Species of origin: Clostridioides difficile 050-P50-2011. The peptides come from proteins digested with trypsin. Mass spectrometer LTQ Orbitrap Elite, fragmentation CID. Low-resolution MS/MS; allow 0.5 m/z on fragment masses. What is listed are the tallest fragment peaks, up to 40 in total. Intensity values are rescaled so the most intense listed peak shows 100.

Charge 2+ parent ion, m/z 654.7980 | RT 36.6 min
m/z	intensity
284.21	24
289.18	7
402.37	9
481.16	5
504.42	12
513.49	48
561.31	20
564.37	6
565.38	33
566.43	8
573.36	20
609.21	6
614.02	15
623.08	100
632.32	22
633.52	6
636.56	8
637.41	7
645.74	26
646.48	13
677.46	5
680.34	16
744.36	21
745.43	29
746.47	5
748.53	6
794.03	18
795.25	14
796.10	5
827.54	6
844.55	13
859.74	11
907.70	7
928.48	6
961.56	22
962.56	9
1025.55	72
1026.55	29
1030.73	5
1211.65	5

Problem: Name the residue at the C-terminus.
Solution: Arginine [R].

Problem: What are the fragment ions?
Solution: 284.21 is b3+ | 289.18 is y2+ | 402.37 is y3+ | 504.42 is y8-H2O++ | 513.49 is y8++ | 565.38 is y4+ | 566.43 is y4+ isotope | 645.74 is precursor-H2O++ | 680.34 is y5+ | 744.36 is b7+ | 827.54 is y6+ | 928.48 is y7+ | 1025.55 is y8+ | 1026.55 is y8+ isotope | 1211.65 is y10+

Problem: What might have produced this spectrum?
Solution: PGEPTM(ox)DYLNR
Reliability: confident, 99%
Competing matches: none found